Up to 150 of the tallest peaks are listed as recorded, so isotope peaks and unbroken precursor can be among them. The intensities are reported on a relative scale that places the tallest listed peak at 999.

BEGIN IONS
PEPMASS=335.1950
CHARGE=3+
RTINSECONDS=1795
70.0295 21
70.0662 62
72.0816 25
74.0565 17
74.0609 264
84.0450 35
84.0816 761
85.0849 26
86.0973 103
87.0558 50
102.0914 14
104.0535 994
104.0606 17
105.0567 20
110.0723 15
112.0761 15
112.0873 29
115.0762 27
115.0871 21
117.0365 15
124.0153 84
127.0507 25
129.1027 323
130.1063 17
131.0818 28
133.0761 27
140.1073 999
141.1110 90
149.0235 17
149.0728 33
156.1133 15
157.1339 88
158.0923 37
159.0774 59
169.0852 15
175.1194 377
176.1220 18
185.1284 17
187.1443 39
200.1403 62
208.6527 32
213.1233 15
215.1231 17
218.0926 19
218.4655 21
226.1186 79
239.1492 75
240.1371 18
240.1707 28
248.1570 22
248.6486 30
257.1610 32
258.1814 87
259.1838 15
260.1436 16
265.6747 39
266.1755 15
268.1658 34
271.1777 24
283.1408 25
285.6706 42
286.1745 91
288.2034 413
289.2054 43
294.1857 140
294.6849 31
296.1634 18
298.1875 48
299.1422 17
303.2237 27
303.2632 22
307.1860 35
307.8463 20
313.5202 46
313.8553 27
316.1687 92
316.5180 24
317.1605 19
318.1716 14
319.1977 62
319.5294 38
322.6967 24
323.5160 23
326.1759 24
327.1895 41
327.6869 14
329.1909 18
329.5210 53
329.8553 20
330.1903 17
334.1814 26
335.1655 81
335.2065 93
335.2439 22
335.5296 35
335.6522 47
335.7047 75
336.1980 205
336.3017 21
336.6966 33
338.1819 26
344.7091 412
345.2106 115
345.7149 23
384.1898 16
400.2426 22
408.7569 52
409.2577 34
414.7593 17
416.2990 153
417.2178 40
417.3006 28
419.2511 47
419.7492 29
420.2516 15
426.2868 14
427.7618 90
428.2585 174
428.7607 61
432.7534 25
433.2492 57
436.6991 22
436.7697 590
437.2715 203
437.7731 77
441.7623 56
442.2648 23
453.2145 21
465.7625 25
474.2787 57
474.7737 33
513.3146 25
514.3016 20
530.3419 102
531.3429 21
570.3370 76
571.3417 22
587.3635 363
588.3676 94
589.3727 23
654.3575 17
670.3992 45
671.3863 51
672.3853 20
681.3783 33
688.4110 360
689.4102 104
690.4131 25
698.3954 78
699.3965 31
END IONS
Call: MK[Propionyl]TGNKIR - 0.90
Intensity explained: 63%; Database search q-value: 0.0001; Residues the ladder does not order: none
Annotation: M immonium (104.0535), K-NH3 immonium (84.0816), y7(2+) (436.7697), y2 (288.2034), y6(2+) (344.7091), y1 (175.1194), y5 (587.3635), y6 (688.4110), T immonium (74.0609), y7(2+) isotope (437.2715), y7-NH3(2+) (428.2585), y3 (416.2990), y5(2+) (294.1857), y6(2+) isotope (345.2106), y6 isotope (689.4102), L/I immonium (86.0973), y4 (530.3419), y5 isotope (588.3676), b2 (316.1687), internal K[Propionyl]T (286.1745), y7-H2O(2+) (427.7618), internal K[Propionyl]T-CO (258.1814), y7(2+) 2nd isotope (437.7731), y5-NH3 (570.3370), y3-NH3(2+) (200.1403), y7-NH3(2+) isotope (428.7607), internal TG (159.0774), precursor-NH3(3+) (329.5210), y6-NH3 (671.3863), N immonium (87.0558), y6-H2O (670.3992), y2 isotope (289.2054), y5-NH3(2+) (285.6706), b3 (417.2178), y4(2+) (265.6747), y1-NH3 (158.0923), internal K[Propionyl]T-H2O (268.1658), y4-NH3(2+) (257.1610), y3(2+) (208.6527), y5(2+) isotope (294.6849), R-NH3 immonium (112.0873), internal TG-CO (131.0818), y3 isotope (417.3006), K-NH3 immonium isotope (85.0849), y6 2nd isotope (690.4131), y4-NH3 (513.3146), y2-NH3 (271.1777), y6(2+) 2nd isotope (345.7149), y5 2nd isotope (589.3727), y5-NH3 isotope (571.3417), y4 isotope (531.3429), y6-NH3 isotope (672.3853), M immonium isotope (105.0567), precursor-NH3(3+) isotope (329.8553), y1 isotope (176.1220), precursor-H2O(3+) (329.1909), precursor-NH3(3+) 2nd isotope (330.1903), b2-NH3 (299.1422), y4(2+) isotope (266.1755), internal K[Propionyl]T-CO isotope (259.1838)

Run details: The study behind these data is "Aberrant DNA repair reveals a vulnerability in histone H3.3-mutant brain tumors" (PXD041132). Origin (species): Homo sapiens. Enzymatic digestion was performed using trypsin. Run on Q Exactive HF, fragmented with HCD.